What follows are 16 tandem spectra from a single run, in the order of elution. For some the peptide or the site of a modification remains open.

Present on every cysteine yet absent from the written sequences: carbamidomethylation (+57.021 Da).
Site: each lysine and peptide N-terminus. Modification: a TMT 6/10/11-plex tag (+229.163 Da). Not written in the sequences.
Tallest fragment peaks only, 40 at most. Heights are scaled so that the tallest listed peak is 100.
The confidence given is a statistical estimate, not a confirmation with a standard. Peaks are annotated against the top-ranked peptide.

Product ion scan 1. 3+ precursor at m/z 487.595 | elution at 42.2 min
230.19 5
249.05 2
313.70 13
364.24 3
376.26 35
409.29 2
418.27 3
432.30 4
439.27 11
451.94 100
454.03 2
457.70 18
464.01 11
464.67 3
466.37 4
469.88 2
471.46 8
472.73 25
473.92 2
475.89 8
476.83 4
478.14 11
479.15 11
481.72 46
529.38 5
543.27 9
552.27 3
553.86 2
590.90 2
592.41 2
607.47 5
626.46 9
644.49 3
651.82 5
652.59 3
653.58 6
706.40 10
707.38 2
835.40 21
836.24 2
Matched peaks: nothing assigned
Likeliest peptide: none found

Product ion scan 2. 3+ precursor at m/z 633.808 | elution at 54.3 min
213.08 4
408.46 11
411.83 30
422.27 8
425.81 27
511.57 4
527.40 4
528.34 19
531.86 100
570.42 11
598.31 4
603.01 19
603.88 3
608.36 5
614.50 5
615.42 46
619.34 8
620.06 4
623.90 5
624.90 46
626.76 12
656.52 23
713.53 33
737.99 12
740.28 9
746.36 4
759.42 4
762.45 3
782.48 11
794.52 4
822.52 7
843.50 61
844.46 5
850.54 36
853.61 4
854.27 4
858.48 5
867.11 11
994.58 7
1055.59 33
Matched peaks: nothing assigned
Likeliest peptide: no confident match

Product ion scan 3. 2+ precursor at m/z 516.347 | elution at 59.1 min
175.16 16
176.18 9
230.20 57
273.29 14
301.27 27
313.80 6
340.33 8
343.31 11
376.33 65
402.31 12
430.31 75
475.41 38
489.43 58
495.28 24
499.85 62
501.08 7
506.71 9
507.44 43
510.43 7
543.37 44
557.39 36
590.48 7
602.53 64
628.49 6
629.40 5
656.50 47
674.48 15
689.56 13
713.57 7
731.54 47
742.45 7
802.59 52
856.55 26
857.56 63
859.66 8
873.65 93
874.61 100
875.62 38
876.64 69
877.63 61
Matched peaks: nothing assigned
Likeliest peptide: unknown

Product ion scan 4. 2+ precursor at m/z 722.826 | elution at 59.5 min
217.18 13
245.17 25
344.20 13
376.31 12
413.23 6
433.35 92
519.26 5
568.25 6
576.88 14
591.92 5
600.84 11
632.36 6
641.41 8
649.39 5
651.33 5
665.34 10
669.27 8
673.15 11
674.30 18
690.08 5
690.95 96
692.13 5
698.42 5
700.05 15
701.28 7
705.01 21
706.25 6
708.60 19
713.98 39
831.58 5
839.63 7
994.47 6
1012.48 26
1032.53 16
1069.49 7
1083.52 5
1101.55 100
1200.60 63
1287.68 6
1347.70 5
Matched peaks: nothing assigned
Likeliest peptide: no confident match

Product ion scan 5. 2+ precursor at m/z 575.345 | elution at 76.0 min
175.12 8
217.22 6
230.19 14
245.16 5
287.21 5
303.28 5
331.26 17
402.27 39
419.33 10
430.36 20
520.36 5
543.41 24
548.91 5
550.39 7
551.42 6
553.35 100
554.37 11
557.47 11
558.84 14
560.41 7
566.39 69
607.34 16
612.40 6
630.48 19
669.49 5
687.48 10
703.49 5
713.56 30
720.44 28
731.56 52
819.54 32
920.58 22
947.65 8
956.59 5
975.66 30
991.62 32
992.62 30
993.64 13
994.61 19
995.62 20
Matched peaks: nothing assigned
Likeliest peptide: no confident match

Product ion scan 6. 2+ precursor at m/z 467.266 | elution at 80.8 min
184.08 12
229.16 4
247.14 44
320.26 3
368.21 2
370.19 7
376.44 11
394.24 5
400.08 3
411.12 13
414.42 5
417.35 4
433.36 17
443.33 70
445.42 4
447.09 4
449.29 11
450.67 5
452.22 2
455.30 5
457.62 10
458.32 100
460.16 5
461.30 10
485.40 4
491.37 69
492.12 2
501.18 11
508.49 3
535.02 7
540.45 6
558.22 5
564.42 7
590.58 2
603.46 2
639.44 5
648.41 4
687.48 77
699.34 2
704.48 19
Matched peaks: nothing assigned
Likeliest peptide: unassigned

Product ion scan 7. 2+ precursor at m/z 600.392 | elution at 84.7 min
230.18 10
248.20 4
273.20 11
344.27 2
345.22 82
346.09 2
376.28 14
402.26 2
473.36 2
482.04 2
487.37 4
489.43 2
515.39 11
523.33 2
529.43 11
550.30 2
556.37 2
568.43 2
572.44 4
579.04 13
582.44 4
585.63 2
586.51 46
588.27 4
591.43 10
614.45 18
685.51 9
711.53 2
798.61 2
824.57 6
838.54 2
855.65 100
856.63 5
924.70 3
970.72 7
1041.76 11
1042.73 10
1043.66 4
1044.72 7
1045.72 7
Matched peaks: y1 +K 376.28, y3 +PV 572.44, y4 +L 685.51, y5 +L 798.61, y6 +G 855.65, b1 +D 345.22, b2 +G 402.26, b3 +L 515.39, b6 +LPV 824.57, a3 487.37, p-H2O(2+) 591.43, y6 M+1 856.63
Likeliest peptide: DGLLPVK
Assignment confidence: 0.70

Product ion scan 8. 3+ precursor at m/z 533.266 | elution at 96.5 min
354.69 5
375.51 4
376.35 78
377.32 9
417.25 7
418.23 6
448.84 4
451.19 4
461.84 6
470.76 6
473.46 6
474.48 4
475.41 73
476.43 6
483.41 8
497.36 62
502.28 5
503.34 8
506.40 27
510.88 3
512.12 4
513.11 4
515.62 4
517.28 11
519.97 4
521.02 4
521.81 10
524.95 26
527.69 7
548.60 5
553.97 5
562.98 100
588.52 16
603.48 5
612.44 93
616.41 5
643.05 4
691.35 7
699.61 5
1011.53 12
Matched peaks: nothing assigned
Likeliest peptide: no confident match

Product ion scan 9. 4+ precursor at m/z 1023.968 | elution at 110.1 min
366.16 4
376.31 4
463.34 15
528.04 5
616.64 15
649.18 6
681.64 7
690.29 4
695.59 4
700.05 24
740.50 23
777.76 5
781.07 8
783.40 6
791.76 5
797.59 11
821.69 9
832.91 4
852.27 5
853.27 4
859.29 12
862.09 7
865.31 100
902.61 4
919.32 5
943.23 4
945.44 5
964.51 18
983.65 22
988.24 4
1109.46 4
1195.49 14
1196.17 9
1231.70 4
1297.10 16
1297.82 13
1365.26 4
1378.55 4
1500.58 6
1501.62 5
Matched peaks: nothing assigned
Likeliest peptide: no peptide assigned

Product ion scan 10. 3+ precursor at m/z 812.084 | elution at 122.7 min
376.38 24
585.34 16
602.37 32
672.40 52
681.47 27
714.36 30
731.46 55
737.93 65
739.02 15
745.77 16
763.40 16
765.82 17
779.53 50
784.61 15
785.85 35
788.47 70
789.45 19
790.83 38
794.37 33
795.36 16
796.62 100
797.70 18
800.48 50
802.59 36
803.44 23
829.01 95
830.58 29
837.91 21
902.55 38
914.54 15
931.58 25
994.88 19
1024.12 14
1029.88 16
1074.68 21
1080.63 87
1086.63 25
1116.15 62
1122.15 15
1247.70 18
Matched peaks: nothing assigned
Likeliest peptide: unidentified

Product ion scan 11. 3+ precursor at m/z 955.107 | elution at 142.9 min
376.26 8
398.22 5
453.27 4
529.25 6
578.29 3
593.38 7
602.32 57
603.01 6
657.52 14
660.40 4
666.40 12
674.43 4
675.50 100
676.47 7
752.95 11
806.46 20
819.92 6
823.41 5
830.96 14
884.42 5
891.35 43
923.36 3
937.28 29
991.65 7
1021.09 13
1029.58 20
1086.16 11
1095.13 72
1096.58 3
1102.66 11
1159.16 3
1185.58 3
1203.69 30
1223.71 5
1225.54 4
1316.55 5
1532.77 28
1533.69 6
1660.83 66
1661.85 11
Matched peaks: nothing assigned
Likeliest peptide: no reliable match

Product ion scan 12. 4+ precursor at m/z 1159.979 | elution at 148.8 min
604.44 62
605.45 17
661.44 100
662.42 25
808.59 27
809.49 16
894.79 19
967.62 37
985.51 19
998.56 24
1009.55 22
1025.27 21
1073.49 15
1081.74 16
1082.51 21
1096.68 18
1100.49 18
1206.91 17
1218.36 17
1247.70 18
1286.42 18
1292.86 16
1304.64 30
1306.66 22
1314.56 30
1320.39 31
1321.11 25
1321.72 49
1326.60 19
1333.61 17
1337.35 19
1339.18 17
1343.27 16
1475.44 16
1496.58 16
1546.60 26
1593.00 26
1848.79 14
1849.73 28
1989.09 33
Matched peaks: nothing assigned
Likeliest peptide: no peptide assigned

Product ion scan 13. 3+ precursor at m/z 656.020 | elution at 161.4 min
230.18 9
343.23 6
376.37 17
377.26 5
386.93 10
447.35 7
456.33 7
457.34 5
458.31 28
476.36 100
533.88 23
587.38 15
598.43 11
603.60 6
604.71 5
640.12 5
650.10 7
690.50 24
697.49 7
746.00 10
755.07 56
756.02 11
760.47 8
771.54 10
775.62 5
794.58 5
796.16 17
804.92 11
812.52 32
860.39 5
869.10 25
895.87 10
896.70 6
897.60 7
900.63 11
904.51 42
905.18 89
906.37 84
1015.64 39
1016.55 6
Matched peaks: nothing assigned
Likeliest peptide: no reliable match

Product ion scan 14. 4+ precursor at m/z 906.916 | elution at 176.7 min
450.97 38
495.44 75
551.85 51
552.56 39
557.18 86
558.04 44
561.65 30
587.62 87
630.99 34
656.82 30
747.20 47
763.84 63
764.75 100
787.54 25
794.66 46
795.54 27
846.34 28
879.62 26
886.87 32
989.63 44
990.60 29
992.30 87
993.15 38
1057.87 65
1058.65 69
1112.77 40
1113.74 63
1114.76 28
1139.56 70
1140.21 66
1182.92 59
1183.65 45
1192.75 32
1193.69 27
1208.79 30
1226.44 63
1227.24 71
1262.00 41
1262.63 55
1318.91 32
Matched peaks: nothing assigned
Likeliest peptide: not identified

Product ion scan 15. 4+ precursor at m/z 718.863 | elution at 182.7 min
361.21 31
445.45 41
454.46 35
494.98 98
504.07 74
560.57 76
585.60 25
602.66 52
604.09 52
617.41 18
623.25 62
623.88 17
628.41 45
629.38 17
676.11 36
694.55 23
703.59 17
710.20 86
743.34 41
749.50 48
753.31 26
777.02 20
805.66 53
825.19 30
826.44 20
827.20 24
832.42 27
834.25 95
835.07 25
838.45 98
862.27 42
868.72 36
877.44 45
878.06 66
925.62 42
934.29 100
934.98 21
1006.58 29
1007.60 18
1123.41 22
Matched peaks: nothing assigned
Likeliest peptide: unidentified

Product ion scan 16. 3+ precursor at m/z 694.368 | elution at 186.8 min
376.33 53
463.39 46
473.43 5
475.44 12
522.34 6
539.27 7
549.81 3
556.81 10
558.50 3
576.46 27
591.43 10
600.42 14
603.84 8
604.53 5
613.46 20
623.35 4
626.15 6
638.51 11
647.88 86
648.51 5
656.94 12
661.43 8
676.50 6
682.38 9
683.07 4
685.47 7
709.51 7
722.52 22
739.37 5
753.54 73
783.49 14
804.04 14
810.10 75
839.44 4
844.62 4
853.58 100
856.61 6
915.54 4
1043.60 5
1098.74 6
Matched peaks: y1 +K 376.33, y2 +S 463.39, y3 +L 576.46, b3 +M(+15.99)VF 623.35, b4 +C 783.49, b6 +PY 1043.60, b6(2+) 522.34, b7(2+) +Y 603.84, b8(2+) +D 661.43, b10(2+) +AI 753.54, b11(2+) +L 810.10, y3-H2O 558.50
Likeliest peptide: M(+15.99)VFCPYYDAILSK
Assignment confidence: 0.90
Modified residues: oxidation on M1; Matched intensity: 44%; Backbone bonds with an ion: 8 of 12; Protein match: T-complex protein 11-like protein 1 (TCP11L1, Q9NUJ3)

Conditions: Sample organism: Homo sapiens. Sample details: run type: fraction series; strain: Jurkat; material: cells; health: T-cell acute lymphoblastic leukemia cell line; time: 4 hours; tmt channels: vehicle (DMSO) x3, ALV1 1 µM, ALV2 1 µM; fraction: 17. Peptides were generated by digestion with trypsin. Instrument: Orbitrap Fusion Lumos; fragmentation: CID. Fragments were measured at unit resolution, so match them within 0.5 m/z.